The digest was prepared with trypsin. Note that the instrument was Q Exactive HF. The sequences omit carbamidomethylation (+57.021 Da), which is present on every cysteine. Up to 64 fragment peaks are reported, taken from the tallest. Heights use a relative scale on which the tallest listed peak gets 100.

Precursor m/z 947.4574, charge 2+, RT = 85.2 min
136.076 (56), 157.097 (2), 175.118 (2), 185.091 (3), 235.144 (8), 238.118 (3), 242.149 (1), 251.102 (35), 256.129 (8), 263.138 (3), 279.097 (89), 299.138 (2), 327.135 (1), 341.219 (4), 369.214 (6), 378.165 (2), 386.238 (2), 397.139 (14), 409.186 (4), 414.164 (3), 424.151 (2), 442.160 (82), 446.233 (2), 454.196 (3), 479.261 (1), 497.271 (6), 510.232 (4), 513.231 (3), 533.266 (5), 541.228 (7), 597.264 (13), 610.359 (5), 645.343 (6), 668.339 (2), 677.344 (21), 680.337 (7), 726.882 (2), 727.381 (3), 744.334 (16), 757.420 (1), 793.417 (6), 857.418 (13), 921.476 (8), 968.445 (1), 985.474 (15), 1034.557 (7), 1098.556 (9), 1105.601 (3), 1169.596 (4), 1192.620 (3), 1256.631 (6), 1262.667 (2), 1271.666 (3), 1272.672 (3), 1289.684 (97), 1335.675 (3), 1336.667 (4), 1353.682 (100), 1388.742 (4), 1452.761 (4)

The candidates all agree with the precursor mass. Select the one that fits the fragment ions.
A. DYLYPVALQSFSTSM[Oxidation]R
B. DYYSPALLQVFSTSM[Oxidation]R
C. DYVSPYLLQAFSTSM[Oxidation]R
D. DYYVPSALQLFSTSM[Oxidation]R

Candidate D, DYYVPSALQLFSTSM[Oxidation]R. Matched b and y ions per candidate: 6 for A, 9 for B, 8 for C and 17 for D.

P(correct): 0.99
Ion assignments: 175.118 (y1 +R), 409.186 (y3 +SM[Oxidation]), 510.232 (y4 +T), 597.264 (y5 +S), 744.334 (y6 +F), 857.418 (y7 +L), 985.474 (y8 +Q), 1098.556 (y9 +L), 1169.596 (y10 +A), 1256.631 (y11 +S), 1353.682 (y12 +P), 677.344 (y12 2+), 1452.761 (y13 +V), 726.882 (y13 2+), 279.097 (b2 +DY), 442.160 (b3 +Y), 541.228 (b4 +V), 446.233 (y4-CH4SO), 533.266 (y5-CH4SO), 680.337 (y6-CH4SO), 793.417 (y7-CH4SO), 921.476 (y8-CH4SO), 968.445 (y8-NH3), 1034.557 (y9-CH4SO), 1105.601 (y10-CH4SO), 1289.684 (y12-CH4SO), 1335.675 (y12-H2O), 645.343 (y12-CH4SO 2+), 668.339 (y12-H2O 2+), 1388.742 (y13-CH4SO), 424.151 (b3-H2O), 251.102 (a2), 414.164 (a3), 513.231 (a4), 157.097 (int(PS-CO)), 185.091 (int(PS)), 235.144 (int(YV-CO)), 238.118 (int(PSA-H2O)), 242.149 (int(LQ)), 256.129 (int(PSA)), 263.138 (int(YV)), 299.138 (int(YY-CO)), 327.135 (int(YY)), 369.214 (int(PSAL)), 497.271 (int(PSALQ)), 610.359 (int(PSALQL)), 136.076 (Imm-Y), 727.381 (y13 2+ iso1), 1336.667 (y12-H2O iso1)